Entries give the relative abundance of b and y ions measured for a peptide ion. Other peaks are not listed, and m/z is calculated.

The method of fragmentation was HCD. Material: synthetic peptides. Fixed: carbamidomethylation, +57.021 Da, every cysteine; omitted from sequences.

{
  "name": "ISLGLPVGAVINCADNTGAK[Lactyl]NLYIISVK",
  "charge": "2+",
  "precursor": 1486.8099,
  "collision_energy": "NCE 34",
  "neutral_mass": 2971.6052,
  "Mz": [147.113, 246.181, 333.213, 371.229, 446.297, 559.381, 722.445],
  "y": [66, 40, 60, 100, 61, 60, 59],
  "ion": ["y1", "y2", "y3", "b4", "y4", "y5", "y6"]
}

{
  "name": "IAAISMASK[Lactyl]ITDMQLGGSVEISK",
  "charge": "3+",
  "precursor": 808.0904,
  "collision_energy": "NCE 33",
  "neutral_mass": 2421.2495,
  "Mz": [147.113, 185.128, 234.145, 347.229, 456.282, 476.271, 662.372, 1159.639],
  "y": [100, 27, 49, 42, 35, 50, 46, 36],
  "ion": ["y1", "b2", "y2", "y3", "b5", "y4", "y6", "b11"]
}

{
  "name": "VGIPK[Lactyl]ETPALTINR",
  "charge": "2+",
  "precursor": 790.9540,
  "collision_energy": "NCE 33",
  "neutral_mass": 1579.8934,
  "Mz": [157.097, 175.119, 270.181, 289.162, 367.234, 392.737, 399.224, 402.246, 443.261, 503.294, 567.350, 607.841, 616.378, 656.367, 687.415, 712.909, 784.468, 797.440, 885.515, 1014.558, 1214.674, 1311.727, 1481.832],
  "y": [2, 4, 18, 3, 1, 1, 2, 3, 1, 7, 1, 3, 4, 100, 3, 2, 54, 1, 31, 50, 16, 45, 1],
  "ion": ["b2", "y1", "b3", "y2", "b4", "y7++", "b7++", "y3", "y8++", "y4", "b5", "y10++", "y5", "y11++", "y6", "y12++", "y7", "b7", "y8", "y9", "y10", "y11", "y13"]
}

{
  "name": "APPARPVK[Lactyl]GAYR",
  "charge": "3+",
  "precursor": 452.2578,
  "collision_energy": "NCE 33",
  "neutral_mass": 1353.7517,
  "Mz": [169.097, 175.119, 338.182, 431.743, 466.241, 473.777, 509.793, 545.312, 593.838, 642.365, 666.357, 765.425, 862.478],
  "y": [7, 8, 1, 1, 3, 1, 1, 6, 100, 4, 2, 1, 13],
  "ion": ["b2", "y1", "y2", "y7++", "y4", "b9++", "y8++", "y9++", "y10++", "y11++", "y5", "y6", "y7"]
}

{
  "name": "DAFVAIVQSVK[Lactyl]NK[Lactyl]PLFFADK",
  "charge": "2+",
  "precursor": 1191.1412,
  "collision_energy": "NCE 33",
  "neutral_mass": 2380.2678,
  "Mz": [147.113, 187.071, 262.140, 333.177, 334.140, 433.208, 480.245, 504.245, 617.329, 627.314, 716.398, 740.398, 837.451, 931.488, 1037.567, 1151.609, 1351.726, 1450.794, 1537.826, 1665.885, 1764.953],
  "y": [12, 13, 20, 30, 78, 49, 41, 83, 40, 27, 9, 5, 100, 3, 18, 15, 17, 6, 9, 6, 3],
  "ion": ["y1", "b2", "y2", "y3", "b3", "b4", "y4", "b5", "b6", "y5", "b7", "y6", "y7", "b9", "y8", "y9", "y10", "y11", "y12", "y13", "y14"]
}

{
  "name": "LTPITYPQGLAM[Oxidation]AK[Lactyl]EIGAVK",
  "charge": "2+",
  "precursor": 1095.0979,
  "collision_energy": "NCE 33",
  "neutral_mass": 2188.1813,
  "Mz": [147.113, 215.139, 246.181, 312.192, 317.218, 374.240, 425.276, 487.324, 526.324, 616.366, 689.387, 702.382, 750.908, 816.483, 832.440, 887.520, 1034.555, 1105.592, 1218.676, 1275.698, 1403.756, 1500.809, 1663.872, 1764.920],
  "y": [15, 22, 15, 100, 7, 30, 8, 17, 4, 14, 5, 5, 43, 17, 8, 14, 8, 21, 5, 19, 11, 90, 9, 7],
  "ion": ["y1", "b2", "y2", "b3", "y3", "y4", "b4", "y5", "b5", "y6", "b6", "y13++", "y14++", "y7", "y15++", "y8", "y9", "y10", "y11", "y12", "y13", "y14", "y15", "y16"]
}

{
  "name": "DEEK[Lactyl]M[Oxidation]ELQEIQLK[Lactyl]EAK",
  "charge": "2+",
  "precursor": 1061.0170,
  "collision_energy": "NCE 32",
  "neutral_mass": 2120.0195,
  "Mz": [147.113, 218.150, 245.077, 347.193, 374.119, 547.309, 574.235, 660.393, 721.271, 774.403, 788.451, 850.313, 874.461, 901.535, 963.398, 1030.578, 1091.456, 1158.636, 1220.499, 1271.721, 1333.583, 1400.763, 1547.799, 1574.725, 1747.915, 1774.842, 1903.884],
  "y": [17, 46, 21, 39, 16, 100, 53, 59, 16, 10, 99, 38, 8, 39, 19, 58, 13, 90, 7, 33, 4, 26, 37, 5, 4, 2, 2],
  "ion": ["y1", "y2", "b2", "y3", "b3", "y4", "b4", "y5", "b5", "y12++", "y6", "b6", "y13++", "y7", "b7", "y8", "b8", "y9", "b9", "y10", "b10", "y11", "y12", "b12", "y13", "b13", "b14"]
}

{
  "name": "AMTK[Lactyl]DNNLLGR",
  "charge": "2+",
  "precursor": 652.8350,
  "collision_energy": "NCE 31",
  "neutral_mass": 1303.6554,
  "Mz": [175.119, 203.085, 232.140, 304.133, 345.224, 367.163, 424.184, 458.309, 501.272, 504.249, 537.268, 551.796, 572.352, 617.316, 619.276, 686.394, 801.421, 847.361, 960.445, 1001.537, 1102.585, 1233.626],
  "y": [20, 48, 83, 11, 49, 1, 1, 15, 15, 1, 1, 9, 13, 4, 4, 44, 100, 1, 4, 44, 65, 1],
  "ion": ["y1", "b2", "y2", "b3", "y3", "b6++", "b7++", "y4", "y8++", "b4", "b9++", "y9++", "y5", "y10++", "b5", "y6", "y7", "b7", "b8", "y8", "y9", "y10"]
}

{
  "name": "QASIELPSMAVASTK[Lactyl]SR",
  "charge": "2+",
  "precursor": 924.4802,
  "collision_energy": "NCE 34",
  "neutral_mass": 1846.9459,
  "Mz": [175.119, 200.103, 262.151, 287.135, 400.219, 529.262, 563.315, 642.346, 650.347, 721.384, 739.398, 820.452, 891.489, 1022.530, 1109.562, 1127.577, 1206.615, 1319.699, 1448.741],
  "y": [12, 25, 2, 14, 3, 10, 3, 4, 8, 12, 3, 9, 10, 4, 11, 7, 100, 15, 9],
  "ion": ["y1", "b2", "y2", "b3", "b4", "b5", "y4", "b6", "y5", "y6", "b7", "y7", "y8", "y9", "y10", "b11", "y11", "y12", "y13"]
}

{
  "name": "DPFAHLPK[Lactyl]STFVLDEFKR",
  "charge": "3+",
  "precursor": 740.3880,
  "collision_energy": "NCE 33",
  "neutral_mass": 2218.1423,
  "Mz": [175.119, 213.087, 303.214, 360.155, 404.222, 431.193, 450.282, 453.756, 489.756, 533.272, 568.251, 579.325, 621.330, 681.336, 694.352, 721.388, 769.914, 807.436, 826.456, 906.504, 978.504, 1053.573, 1065.536, 1154.620, 1166.584, 1241.652, 1313.652, 1538.821, 1651.905],
  "y": [42, 9, 6, 8, 11, 5, 11, 8, 21, 4, 15, 28, 6, 42, 48, 4, 24, 100, 7, 59, 13, 37, 5, 9, 10, 21, 15, 14, 4],
  "ion": ["y1", "b2", "y2", "b3", "y6++", "b4", "y3", "y7++", "b8++", "b9++", "b5", "y4", "y10++", "b6", "y5", "y11++", "y12++", "y6", "y13++", "y7", "b8", "y8", "b9", "y9", "b10", "y10", "b11", "y12", "y13"]
}

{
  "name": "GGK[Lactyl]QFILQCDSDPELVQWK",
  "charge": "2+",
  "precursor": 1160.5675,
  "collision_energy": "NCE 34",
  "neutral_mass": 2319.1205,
  "Mz": [115.050, 147.113, 315.166, 333.192, 461.251, 560.319, 590.293, 673.403, 703.377, 899.499],
  "y": [7, 18, 93, 45, 44, 33, 35, 16, 22, 100],
  "ion": ["b2", "y1", "b3", "y2", "y3", "y4", "b5", "y5", "b6", "y7"]
}

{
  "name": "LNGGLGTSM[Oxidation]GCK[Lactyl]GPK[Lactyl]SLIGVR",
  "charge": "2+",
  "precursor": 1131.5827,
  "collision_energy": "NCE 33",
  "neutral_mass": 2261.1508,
  "Mz": [175.119, 228.134, 274.187, 285.156, 331.209, 342.177, 444.293, 557.377, 644.409, 941.578, 998.599, 1198.715, 1415.767],
  "y": [33, 8, 6, 4, 60, 10, 27, 18, 31, 48, 100, 37, 21],
  "ion": ["y1", "b2", "y2", "b3", "y3", "b4", "y4", "y5", "y6", "y8", "y9", "y10", "y12"]
}

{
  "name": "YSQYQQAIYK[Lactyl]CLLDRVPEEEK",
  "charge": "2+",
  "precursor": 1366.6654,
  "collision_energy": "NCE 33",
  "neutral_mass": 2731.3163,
  "Mz": [276.155, 379.161, 542.225, 631.293, 886.463, 1001.490, 1227.658],
  "y": [22, 81, 27, 100, 66, 35, 35],
  "ion": ["y2", "b3", "b4", "y5", "y7", "y8", "y10"]
}